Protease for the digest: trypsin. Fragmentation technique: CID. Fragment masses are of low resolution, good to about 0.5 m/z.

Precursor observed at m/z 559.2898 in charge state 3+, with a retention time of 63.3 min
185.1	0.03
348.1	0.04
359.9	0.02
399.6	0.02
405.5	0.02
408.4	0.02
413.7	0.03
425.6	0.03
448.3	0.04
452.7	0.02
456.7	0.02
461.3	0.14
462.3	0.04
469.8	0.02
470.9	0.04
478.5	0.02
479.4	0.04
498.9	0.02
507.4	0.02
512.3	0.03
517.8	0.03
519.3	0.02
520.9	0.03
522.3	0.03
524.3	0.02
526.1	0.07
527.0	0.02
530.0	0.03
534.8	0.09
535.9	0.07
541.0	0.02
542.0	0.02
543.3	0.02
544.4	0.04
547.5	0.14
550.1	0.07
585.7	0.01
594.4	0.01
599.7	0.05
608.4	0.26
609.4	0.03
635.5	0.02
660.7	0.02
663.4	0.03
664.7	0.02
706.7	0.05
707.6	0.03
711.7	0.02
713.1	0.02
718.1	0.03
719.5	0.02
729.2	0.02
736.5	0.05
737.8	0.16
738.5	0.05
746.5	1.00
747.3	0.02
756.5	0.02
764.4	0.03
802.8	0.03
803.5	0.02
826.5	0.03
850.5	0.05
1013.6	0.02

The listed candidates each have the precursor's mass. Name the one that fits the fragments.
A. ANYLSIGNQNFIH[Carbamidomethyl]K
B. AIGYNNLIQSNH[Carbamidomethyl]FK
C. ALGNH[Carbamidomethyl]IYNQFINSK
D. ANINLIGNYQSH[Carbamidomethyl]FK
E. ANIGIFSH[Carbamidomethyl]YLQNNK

Select C (ALGNH[Carbamidomethyl]IYNQFINSK). Number of matched b and y ions: 6 for A, 7 for B, 20 for C, 3 for D and 2 for E.

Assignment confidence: 90%
Peak annotations: y(4) at 461.3 | y(5) at 608.4 | y(6) at 736.5 | y(7) at 850.5 | y(8)^2+ at 507.4 | y(11)^2+ at 718.1 | y(12)^2+ at 746.5 | b(2) at 185.1 | b(6) at 663.4 | b(7) at 826.5 | b(7)^2+ at 413.7 | b(8)^2+ at 470.9 | b(9)^2+ at 534.8 | a(5) at 522.3 | y(12)-NH3^2+ or y(12)-H2O^2+ at 737.8 | y(4) 13C at 462.3 | y(5) 13C at 609.4